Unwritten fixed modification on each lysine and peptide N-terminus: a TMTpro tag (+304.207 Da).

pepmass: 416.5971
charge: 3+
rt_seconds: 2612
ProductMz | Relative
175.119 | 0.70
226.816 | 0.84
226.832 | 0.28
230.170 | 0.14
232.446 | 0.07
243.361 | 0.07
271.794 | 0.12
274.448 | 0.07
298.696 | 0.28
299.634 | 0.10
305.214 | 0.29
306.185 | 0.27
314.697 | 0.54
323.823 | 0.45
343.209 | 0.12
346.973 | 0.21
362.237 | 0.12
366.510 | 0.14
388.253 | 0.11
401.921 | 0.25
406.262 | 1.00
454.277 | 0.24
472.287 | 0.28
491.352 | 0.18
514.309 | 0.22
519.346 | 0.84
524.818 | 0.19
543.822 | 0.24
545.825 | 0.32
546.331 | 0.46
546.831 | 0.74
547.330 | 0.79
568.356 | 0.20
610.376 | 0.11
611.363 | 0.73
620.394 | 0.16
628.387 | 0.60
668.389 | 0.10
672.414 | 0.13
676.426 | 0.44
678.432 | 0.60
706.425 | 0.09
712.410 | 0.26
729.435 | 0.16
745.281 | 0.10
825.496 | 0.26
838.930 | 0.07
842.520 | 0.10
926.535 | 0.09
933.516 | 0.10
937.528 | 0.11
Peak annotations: y1 +R = 175.119; y5 = 628.387; y5^2 = 314.697; y6 +T = 729.435; y7 +L = 842.520; b1 +T = 406.262; b2 +L = 519.346; b3 +T = 620.394; y4-NH3 = 514.309; y5-H2O = 610.376; y5-NH3 = 611.363; y5-NH3^2 = 306.185; y6-NH3 = 712.410; y7-NH3 = 825.496; a2 = 491.352; int PSLR = 454.277; cleaved tag = 305.214
Leading candidate: TLTPSLRR 95%
Explained intensity: 44% | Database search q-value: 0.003 | Precursor neutral mass: 1246.769 Da | Order not fixed by the main ion series: P4-R7

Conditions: The enzyme used for digestion was trypsin. Acquired on Orbitrap Fusion Lumos.